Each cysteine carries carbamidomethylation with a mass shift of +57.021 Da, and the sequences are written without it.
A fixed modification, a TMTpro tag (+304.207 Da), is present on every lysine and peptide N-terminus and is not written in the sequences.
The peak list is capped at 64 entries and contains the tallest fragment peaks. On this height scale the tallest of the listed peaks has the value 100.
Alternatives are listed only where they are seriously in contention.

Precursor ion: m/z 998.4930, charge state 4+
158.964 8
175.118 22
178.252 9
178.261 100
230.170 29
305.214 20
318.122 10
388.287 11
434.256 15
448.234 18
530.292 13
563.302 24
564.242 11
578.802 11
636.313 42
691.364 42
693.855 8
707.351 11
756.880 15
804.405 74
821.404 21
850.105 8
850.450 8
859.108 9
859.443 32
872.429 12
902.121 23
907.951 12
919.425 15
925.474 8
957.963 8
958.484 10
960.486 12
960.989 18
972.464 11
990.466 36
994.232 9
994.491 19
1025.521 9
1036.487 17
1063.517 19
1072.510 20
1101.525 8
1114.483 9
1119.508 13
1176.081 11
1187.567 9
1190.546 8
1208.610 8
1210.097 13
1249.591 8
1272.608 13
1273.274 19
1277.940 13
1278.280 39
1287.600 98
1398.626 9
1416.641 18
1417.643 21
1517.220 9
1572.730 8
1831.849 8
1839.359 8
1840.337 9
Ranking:
1. EEQPPRDDAAVETAEEAKEPAEADINELCR - secure, 99%
Modified residues: only the fixed ones | Formula: C154[13C]14H270N42[15N]4O63S | Mass error: +0.5 ppm | Share of listed intensity explained: 56% | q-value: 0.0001 | Source protein: Biogenesis of lysosome-related organelles complex 1 subunit 2 (Bloc1s2, Q9CWG9) | Order not fixed by the main ion series: P4-D7, T13-E16, A17-K18, I25-E27, L28-C29
Matched peaks: 175.118 y1, 305.214 whole tag, 318.122 y2-NH3, 434.256 b1, 448.234 y3, 563.302 b2, 578.802 b7^2+, 636.313 b8^2+, 691.364 b3, 707.351 b10^2+, 756.880 b11^2+, 804.405 y6, 821.404 b12^2+, 859.108 b18^3+, 902.121 b19^3+, 919.425 y7, 960.486 y14^2+, 960.989 y14^2+ M+1, 972.464 y8-H2O, 990.466 y8, 994.232 precursor-NH3^4+, 994.491 precursor-NH3^4+ M+1, 1036.487 b16^2+, 1119.508 y9, 1190.546 y10, 1287.600 y11, 1398.626 y12-H2O, 1416.641 y12, 1417.643 y12 M+1

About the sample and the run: Biological source: Mus musculus. The sample: material: heart. Proteins were subjected to digestion with trypsin. Measured on Orbitrap Fusion Lumos (HCD).